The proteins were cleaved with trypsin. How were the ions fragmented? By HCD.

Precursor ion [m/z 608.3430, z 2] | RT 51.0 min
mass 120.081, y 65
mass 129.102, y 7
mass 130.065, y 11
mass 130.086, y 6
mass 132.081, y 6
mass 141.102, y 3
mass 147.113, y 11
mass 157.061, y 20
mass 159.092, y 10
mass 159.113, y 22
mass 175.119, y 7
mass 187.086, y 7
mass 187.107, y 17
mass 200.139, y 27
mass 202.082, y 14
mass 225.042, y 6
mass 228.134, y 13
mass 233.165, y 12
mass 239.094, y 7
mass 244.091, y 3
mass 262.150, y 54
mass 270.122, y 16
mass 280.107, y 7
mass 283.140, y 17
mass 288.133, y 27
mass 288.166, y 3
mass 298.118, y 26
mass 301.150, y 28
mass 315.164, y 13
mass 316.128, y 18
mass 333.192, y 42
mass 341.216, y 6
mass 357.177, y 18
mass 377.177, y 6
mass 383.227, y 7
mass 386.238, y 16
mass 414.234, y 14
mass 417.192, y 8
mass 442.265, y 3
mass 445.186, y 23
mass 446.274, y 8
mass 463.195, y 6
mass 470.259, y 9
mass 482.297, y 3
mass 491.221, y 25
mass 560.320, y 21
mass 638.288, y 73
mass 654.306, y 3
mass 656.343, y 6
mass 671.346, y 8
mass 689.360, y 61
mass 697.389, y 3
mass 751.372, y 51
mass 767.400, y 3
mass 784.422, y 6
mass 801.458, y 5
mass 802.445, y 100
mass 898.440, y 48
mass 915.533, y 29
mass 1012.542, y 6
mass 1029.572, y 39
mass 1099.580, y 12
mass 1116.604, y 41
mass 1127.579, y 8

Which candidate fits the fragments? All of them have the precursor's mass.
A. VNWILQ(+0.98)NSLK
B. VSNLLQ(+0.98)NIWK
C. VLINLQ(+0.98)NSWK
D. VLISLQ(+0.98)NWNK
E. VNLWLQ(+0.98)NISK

Choose B, VSNLLQ(+0.98)NIWK. b and y ions matched to peaks: 2 for A, 12 for B, 3 for C, 2 for D and 2 for E.

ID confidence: strong
Peak identities: {"129.10": "y1-18", "130.09": "y1-17", "147.11": "y1", "159.09": "imm W", "159.11": "a2", "187.11": "b2", "200.14": "internal-NL-28", "202.08": "internal-SN", "228.13": "internal-NL", "244.09": "internal-Q(+0.98)N", "283.14": "b3-18", "301.15": "b3", "315.16": "internal-SNL", "333.19": "y2", "341.22": "internal-NLL", "357.18": "internal-LQ(+0.98)N", "386.24": "a4", "414.23": "b4", "446.27": "y3", "470.26": "internal-NLLQ(+0.98)", "560.32": "y4", "689.36": "y5", "802.45": "y6", "915.53": "y7", "1012.54": "y8-17", "1029.57": "y8", "1099.58": "y9-17", "1116.60": "y9"}